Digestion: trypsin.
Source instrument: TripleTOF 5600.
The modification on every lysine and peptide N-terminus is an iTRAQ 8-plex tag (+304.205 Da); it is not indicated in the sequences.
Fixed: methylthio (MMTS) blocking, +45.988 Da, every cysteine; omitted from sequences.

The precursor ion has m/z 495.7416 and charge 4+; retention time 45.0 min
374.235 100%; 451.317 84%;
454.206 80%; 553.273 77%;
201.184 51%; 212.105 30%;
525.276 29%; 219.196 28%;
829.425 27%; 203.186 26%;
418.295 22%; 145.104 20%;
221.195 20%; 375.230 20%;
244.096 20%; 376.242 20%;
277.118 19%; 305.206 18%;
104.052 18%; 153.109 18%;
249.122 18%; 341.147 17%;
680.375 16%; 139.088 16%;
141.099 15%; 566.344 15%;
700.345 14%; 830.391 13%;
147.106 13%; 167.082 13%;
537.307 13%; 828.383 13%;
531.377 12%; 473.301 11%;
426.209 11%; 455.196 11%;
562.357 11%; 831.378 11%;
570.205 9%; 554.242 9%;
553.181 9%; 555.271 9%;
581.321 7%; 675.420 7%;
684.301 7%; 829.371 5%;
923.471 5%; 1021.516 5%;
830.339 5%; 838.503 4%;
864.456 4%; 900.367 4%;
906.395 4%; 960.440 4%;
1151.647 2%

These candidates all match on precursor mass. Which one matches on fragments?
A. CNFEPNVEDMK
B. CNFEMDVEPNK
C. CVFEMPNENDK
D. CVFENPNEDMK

Answer: C

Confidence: 99%
Annotated peaks:
mz,ion
451.317,y1
454.206,b1
553.273,b2
525.276,a2
104.052,Imm-M
341.147,internal-PNE
680.375,y3
566.344,y2
700.345,b3
426.209,a1
923.471,y5
960.440,b5